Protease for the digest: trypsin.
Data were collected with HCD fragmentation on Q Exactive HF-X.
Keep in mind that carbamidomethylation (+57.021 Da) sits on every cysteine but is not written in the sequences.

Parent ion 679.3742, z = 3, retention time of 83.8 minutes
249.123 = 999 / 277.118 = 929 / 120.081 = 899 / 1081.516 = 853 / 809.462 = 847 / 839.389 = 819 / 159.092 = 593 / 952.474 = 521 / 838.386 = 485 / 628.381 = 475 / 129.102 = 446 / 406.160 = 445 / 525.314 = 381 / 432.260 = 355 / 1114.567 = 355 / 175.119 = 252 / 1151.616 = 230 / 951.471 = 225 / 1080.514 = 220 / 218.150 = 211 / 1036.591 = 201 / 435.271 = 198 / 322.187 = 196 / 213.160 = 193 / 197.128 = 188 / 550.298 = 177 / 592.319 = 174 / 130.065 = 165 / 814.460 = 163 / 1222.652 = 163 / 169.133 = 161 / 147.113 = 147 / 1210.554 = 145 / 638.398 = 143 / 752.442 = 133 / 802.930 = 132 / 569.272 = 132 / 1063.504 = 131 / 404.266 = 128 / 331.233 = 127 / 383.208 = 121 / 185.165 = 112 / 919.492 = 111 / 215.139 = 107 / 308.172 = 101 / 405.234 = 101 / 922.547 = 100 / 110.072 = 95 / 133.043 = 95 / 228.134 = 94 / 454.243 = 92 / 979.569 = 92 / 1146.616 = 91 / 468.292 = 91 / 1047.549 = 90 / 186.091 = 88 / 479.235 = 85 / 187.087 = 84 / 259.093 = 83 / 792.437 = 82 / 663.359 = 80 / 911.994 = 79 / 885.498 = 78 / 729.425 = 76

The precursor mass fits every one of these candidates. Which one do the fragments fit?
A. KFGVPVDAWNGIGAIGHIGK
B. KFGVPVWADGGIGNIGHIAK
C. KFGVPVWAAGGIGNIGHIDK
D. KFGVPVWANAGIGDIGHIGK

The peptide is KFGVPVWADGGIGNIGHIAK (B).

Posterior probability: 99%
Fragment ions: 110.072 imm. H, 120.081 imm. F, 129.102 y1-H2O, 147.113 y1, 159.092 imm. W, 218.150 y2, 228.134 internal-GGI, 308.172 internal-IGH, 331.233 y3, 383.208 internal-PVW, 404.266 a4, 405.234 y8++, 432.260 b4, 454.243 internal-PVWA, 468.292 y4, 525.314 y5, 569.272 internal-PVWAD, 628.381 b6, 638.398 y6, 752.442 y7, 792.437 y8-NH3, 802.930 y16++, 809.462 y8, 814.460 b7, 885.498 b8, 922.547 y9, 979.569 y10, 1036.591 y11, 1114.567 b11, 1151.616 y12, 1222.652 y13
Apparently also in the isolation window: FEELCQDLFR (2+), giving 175.119 y1, 277.118 b2, 322.187 y2, 406.160 b3, 435.271 y3, 550.298 y4, 838.386 y6, 951.471 y7, 1080.514 y8